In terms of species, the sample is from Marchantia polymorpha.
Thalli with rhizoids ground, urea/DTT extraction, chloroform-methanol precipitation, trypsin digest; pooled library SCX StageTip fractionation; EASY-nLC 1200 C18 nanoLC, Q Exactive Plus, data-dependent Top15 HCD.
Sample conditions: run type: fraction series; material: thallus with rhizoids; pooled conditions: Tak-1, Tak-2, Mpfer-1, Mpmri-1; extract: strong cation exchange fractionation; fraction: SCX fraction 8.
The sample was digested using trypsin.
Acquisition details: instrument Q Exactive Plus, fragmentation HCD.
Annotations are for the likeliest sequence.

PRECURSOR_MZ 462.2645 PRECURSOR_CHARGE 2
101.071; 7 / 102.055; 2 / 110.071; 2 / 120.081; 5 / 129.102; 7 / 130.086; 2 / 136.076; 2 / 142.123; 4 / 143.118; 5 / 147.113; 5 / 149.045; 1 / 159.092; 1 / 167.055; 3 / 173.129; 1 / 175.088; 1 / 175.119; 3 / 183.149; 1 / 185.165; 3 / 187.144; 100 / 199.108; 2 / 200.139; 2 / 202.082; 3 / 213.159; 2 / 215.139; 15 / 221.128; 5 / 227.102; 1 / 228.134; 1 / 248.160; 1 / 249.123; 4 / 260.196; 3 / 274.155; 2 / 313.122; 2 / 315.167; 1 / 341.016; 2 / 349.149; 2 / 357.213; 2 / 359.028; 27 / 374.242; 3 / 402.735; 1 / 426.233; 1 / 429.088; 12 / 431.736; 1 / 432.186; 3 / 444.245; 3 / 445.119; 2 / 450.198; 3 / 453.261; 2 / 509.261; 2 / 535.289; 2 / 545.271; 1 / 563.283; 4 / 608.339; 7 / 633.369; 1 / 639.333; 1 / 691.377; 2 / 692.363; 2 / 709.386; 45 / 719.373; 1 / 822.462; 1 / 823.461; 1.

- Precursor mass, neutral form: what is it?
  The expression (m/z − 1.00728) × 2 evaluates to 922.514 Da.

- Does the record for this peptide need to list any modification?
  None to report.

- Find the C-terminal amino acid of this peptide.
  Lysine, symbol K.

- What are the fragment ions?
  187.144 -> a(2) | 709.386 -> y(6) | 215.139 -> b(2) | 608.339 -> y(5) | 129.102 -> y(1)-H2O | 120.081 -> imm. F | 147.113 -> y(1) | 221.128 -> TF-CO internal | 249.123 -> TF internal | 450.198 -> TFSN internal | 260.196 -> y(2) | 374.242 -> y(3) | 202.082 -> SN internal | 444.245 -> y(4)-NH3 | 200.139 -> NL-CO internal | 357.213 -> y(3)-NH3 | 453.261 -> precursor-H2O++ | 130.086 -> y(1)-NH3 | 692.363 -> y(6)-NH3 | 691.377 -> y(6)-H2O | 349.149 -> FSN internal | 315.167 -> SNL internal | 228.134 -> NL internal | 402.735 -> y(7)-H2O++

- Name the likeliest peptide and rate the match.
  TITFSNLK
Probability: 99%

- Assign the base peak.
  That peak, m/z 187.144, is a(2): the first 2 residues (TI), charge 1+, minus CO.

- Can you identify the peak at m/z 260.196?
  m/z 260.196: y(2), the last 2 residues (LK), charge 1+.

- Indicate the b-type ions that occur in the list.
  b2.